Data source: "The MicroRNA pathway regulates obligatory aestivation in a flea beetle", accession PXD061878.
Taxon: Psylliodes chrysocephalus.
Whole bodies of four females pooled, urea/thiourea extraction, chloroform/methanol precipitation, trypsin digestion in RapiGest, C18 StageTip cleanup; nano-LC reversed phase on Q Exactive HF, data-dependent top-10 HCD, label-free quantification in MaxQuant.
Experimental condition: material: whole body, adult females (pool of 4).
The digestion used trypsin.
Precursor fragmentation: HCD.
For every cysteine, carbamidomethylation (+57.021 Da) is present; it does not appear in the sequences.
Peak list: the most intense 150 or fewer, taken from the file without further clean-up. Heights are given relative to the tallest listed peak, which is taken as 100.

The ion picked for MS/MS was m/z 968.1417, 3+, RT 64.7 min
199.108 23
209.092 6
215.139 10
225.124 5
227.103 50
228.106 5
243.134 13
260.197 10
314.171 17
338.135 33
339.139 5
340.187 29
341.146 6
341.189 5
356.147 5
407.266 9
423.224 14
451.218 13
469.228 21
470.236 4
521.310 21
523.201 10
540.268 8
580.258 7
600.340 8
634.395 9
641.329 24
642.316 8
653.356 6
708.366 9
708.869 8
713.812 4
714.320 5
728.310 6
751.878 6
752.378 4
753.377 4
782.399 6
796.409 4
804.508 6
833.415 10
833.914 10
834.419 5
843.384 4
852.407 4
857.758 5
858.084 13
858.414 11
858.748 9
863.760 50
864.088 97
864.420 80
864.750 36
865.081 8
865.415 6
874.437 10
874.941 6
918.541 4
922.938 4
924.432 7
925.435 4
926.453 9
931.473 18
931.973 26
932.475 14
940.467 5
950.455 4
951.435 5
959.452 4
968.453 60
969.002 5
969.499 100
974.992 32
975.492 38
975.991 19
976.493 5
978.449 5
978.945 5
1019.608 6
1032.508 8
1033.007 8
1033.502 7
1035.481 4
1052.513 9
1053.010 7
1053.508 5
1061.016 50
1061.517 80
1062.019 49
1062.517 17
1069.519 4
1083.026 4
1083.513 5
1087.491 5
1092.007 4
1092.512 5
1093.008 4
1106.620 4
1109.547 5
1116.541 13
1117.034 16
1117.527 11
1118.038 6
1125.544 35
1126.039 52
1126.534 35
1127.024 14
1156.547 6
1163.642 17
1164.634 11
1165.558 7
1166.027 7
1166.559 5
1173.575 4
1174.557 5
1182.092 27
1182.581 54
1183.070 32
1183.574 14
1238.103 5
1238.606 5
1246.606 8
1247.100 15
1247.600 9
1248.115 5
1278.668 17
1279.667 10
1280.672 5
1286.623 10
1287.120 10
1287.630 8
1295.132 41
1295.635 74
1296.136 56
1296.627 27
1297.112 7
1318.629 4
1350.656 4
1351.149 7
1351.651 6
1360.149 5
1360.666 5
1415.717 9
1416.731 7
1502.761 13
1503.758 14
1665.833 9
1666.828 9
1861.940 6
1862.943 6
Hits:
1. AIEPELEGDSPVYSHDGSTNGLINFIK | secure
PTMs: none
Theoretical neutral mass: 2901.4032 Da
Intensity explained: 68%
Bond coverage: 21 of 26
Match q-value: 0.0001
Species: Psylliodes chrysocephalus
Peak annotations:
y24+++ iso1	864.09
y24+++ iso2	864.42
y20++ iso1	1061.52
y24++ iso1	1295.64
y24++ iso2	1296.14
y21++ iso1	1126.04
y20++	1061.02
y24+++	863.76
y20++ iso2	1062.02
y24++	1295.13
y18++ iso1	975.49
y24+++ iso3	864.75
y21++	1125.54
y21++ iso2	1126.53
EPE-H2O internal	338.14
y18++	974.99
IEP internal	340.19
y22++	1182.09
y24++ iso3	1296.63
y17++ iso1	931.97
y4+	521.31
IEPE internal	469.23
y18++ iso2	975.99
y17++	931.47
b3+	314.17
y20++ iso3	1062.52
y11+	1163.64
y12+	1278.67
y21-H2O++ iso1	1117.03
y23++ iso1	1247.10
y17++ iso2	932.48
y14+ iso1	1503.76
y14+	1502.76
y21-H2O++	1116.54
y21-H2O++ iso2	1117.53
y12+ iso1	1279.67
y24-NH3++	1286.62
y24-NH3++ iso1	1287.12
y15++ iso1	833.91
y15++	833.42
y2+	260.20
y16-NH3++	874.44
y13+	1415.72
y3+	407.27
y15+ iso1	1666.83
y23++ iso2	1247.60
y13++	708.37
y15+	1665.83
y20-NH3++	1052.51
y5+	634.40
y24-NH3++ iso2	1287.63
y13++ iso1	708.87
y19++ iso1	1033.01
y23++	1246.61
y19++	1032.51
b5+	540.27
y13+ iso1	1416.73
y19++ iso2	1033.50
y20-NH3++ iso1	1053.01
y25-H2O++ iso1	1351.15
y14++	751.88
b6+	653.36
y17+ iso1	1862.94
y7+	804.51
y9+	1019.61
y17+	1861.94
b7+	782.40
y16-NH3++ iso1	874.94
y25-H2O++ iso2	1351.65
y21-H2O++ iso3	1118.04
y20-NH3++ iso2	1053.51
y23-NH3++	1238.10
EPE-H2O internal iso1	339.14
y15++ iso2	834.42
y12+ iso2	1280.67
y18++ iso3	976.49
EPE internal	356.15
y23-NH3++ iso1	1238.61
IEP internal iso1	341.19
y10+	1106.62
y14++ iso1	752.38
IEPE internal iso1	470.24
y8+	918.54
y22-NH3++	1173.58
y25-H2O++	1350.66